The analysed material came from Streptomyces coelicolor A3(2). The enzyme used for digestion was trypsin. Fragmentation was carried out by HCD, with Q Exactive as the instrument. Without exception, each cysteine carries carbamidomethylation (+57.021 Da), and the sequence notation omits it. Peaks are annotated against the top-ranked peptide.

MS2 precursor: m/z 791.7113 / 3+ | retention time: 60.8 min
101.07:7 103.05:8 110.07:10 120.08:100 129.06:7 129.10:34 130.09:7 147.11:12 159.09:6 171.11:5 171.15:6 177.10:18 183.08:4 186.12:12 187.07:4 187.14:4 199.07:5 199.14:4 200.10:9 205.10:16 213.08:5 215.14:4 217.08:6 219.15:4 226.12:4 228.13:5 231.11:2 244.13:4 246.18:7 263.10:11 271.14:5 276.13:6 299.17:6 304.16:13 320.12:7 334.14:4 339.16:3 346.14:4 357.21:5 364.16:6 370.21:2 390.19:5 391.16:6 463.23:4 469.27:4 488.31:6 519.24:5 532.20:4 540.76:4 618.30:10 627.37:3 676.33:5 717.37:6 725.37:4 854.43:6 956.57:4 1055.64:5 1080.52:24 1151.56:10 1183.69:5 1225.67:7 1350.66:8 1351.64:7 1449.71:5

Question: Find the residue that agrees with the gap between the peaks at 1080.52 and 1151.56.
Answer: A difference of 71.04 is observed; it matches alanine (A), residue mass 71.04.

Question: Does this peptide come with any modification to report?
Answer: None.

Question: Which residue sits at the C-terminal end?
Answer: Lysine, i.e. K.

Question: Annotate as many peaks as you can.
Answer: 147.11 y1, 390.19 y3, 519.24 y4, 618.30 y5, 717.37 y6, 854.43 y7, 1080.52 y9, 540.76 y9++, 1151.56 y10, 1350.66 y12, 1449.71 y13, 725.37 y13++, 129.06 b2, 276.13 b3, 391.16 b4, 129.10 y1-H2O, 130.09 y1-NH3, 101.07 a2, 171.11 internal VA, 171.15 internal VV-CO, 177.10 internal GF-CO, 187.07 internal EG, 199.07 internal DT-H2O, 199.14 internal VV, 200.10 internal AQ, 205.10 internal GF, 217.08 internal DT, 263.10 internal FD, 271.14 internal AQA, 299.17 internal VAQ, 304.16 internal GFV, 320.12 internal GFD, 334.14 internal EGF, 364.16 internal PEH, 370.21 internal VAQA, 463.23 internal PEHV, 110.07 immonium H, 120.08 immonium F

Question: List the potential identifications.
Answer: AGFDTEGFVVAQAPEHVVENEK, probability 0.99
Probable second peptide in the scan: LTGKQVQLNILEVK, charge 2, m/z 791.98; its peaks: 215.14 b2, 246.18 y2, 488.31 y4, 956.57 y8, 1055.64 y9, 1183.69 y10